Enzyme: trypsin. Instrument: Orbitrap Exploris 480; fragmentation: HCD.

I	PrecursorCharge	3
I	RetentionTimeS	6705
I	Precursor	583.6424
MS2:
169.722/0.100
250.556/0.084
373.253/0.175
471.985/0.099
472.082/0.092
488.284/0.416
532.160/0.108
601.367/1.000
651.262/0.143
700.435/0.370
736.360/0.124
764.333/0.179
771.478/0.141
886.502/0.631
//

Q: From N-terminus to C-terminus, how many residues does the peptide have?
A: Residue count: 16.

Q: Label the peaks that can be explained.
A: 373.25 -> y3 | 488.28 -> y4 | 601.37 -> y5 | 651.26 -> b6 | 700.44 -> y6 | 771.48 -> y7 | 886.50 -> y8

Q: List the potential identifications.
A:
1. YTEGAELVDAVLDVVR 99%

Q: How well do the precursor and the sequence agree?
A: Compared with the calculated m/z (583.6404), the error amounts to +3.5 ppm.